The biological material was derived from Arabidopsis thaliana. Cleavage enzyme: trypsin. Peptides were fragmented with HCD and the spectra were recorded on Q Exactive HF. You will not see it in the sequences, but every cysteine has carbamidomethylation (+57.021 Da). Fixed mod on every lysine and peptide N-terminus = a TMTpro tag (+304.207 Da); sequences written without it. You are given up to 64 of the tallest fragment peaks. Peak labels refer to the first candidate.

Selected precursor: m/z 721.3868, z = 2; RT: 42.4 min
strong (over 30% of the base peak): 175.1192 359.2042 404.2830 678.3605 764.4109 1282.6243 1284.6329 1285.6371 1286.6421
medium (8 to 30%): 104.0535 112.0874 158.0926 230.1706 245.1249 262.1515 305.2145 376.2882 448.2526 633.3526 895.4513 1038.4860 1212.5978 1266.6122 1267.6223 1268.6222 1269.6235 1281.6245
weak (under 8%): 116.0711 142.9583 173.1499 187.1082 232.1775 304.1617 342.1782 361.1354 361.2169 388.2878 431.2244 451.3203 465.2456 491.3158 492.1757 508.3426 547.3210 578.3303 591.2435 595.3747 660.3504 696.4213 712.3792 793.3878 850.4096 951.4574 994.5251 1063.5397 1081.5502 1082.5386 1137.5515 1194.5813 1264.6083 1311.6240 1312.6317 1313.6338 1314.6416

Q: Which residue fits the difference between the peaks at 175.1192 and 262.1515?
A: gap=87.0323; residue=serine (S); residue mass=87.0320

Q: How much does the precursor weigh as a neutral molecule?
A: The value is 1440.759 Da, the product of (m/z − 1.00728) and 2.

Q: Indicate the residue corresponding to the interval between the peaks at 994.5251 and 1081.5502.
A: A difference of 87.0251 is observed; it matches serine (S), residue mass 87.0320.

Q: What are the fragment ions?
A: y(1) (175.1192); y(2) (262.1515); y(3) (361.2169); y(4) (448.2526); y(5) (547.3210); y(6) (678.3605); y(7) (793.3878); y(8) (850.4096); y(9) (951.4574); y(10) (1038.4860); b(1) (404.2830); b(2) (491.3158); b(5) (764.4109); b(6) (895.4513); b(7) (994.5251); b(8) (1081.5502); y(1)-NH3 (158.0926); y(2)-NH3 (245.1249); y(4)-NH3 (431.2244); y(6)-H2O (660.3504); b(8)-H2O (1063.5397); a(1) (376.2882); precursor-H2O^2 (712.3792); internal-VS (187.1082); internal-STGD (361.1354); immonium M (104.0535); immonium R-NH3 (112.0874); intact tag (305.2145)

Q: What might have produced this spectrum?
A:
1. VSTGDMVSVSR [near certain, 99%]

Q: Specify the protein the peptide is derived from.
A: Vesicle-fusing ATPase (NSF, Q9M0Y8), residues 81 to 91; it is shared, with other genes numbering 2.